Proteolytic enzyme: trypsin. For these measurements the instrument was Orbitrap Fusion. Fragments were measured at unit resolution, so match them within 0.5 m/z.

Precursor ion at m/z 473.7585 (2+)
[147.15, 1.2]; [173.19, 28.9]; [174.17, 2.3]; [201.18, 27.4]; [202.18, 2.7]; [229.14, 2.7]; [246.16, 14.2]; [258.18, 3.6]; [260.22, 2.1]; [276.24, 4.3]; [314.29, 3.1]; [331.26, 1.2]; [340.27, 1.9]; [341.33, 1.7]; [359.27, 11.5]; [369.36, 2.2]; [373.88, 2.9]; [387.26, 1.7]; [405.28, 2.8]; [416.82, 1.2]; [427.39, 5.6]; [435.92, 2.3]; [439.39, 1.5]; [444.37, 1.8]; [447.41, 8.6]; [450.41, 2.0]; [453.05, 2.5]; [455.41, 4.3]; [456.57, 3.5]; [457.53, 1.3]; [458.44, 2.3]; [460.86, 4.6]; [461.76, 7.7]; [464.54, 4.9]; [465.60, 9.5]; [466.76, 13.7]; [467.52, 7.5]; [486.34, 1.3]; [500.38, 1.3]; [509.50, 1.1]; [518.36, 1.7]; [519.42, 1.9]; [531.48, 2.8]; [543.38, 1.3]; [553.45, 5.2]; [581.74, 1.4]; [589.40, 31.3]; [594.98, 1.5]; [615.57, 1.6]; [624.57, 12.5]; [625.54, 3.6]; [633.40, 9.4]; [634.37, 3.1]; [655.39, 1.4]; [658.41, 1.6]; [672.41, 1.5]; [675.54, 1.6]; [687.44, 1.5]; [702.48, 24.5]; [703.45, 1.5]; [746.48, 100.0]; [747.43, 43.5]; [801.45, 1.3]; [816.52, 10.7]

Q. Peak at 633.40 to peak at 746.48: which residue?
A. The step is 113.08; leucine or isoleucine (L/I) has residue mass 113.08 and matches it.

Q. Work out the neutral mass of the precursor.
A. Using (m/z − 1.00728) × 2, the mass is 945.502 Da.

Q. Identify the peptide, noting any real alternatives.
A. TVLDEEIK - 95%

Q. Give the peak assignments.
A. 173.19 is a2; 201.18 is b2; 260.22 is y2; 314.29 is b3; 373.88 is y6 2+; 633.40 is y5; 634.37 is y5 13C; 746.48 is y6; 747.43 is y6 13C

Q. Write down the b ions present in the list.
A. b2 and b3.

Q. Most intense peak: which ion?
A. That's y6 at m/z 746.48, in other words the last 6 residues (LDEEIK), charge 1+.

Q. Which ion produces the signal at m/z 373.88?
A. Peak m/z 373.88 -> y6 2+: the last 6 residues (LDEEIK), charge 2+.